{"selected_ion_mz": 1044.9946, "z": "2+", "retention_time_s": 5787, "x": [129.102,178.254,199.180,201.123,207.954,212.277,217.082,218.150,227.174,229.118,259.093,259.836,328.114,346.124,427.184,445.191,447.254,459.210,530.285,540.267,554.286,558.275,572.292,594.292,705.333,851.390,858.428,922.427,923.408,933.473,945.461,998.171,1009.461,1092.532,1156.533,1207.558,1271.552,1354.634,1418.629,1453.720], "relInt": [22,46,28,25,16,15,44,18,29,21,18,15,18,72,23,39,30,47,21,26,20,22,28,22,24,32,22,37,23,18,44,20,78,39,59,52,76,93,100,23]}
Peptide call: LLSEEVFDFSAEQM[Oxidation]TQAK
Confidence: very strong
Modifications: oxidation on M14 | Monoisotopic mass: 2087.9721 Da | Precursor mass error: +1.2 ppm | Share of listed intensity explained: 84% | Bonds covered: 11 of 17 | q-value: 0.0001 | Observed mass: 2087.975 Da | Stretches of unproven order: S3-E5, E12-Q13, T15-Q16, A17-K18
Fragment matches: 1418.63 -> y12 | 1354.63 -> y12-CH4SO | 1009.46 -> y9 | 1271.55 -> y11 | 346.12 -> internal SEE | 1156.53 -> y10 | 1207.56 -> y11-CH4SO | 459.21 -> internal LSEE | 217.08 -> internal SE | 945.46 -> y9-CH4SO | 445.19 -> internal SEEV | 1092.53 -> y10-CH4SO | 922.43 -> y8 | 851.39 -> y7 | 447.25 -> y4 | 227.17 -> b2 | 572.29 -> b5 | 199.18 -> a2 | 201.12 -> y2-NH3 | 705.33 -> y6-NH3 | 923.41 -> y16-NH3++ | 594.29 -> y5 | 129.10 -> y1-H2O | 858.43 -> y8-CH4SO | 229.12 -> internal EV | 554.29 -> b5-H2O | 259.09 -> internal EE | 218.15 -> y2 | 328.11 -> internal SEE-H2O | 933.47 -> b8

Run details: Experimental condition: organism: Saccharomyces cerevisiae. The enzyme used for digestion was trypsin. Fragmentation technique: HCD.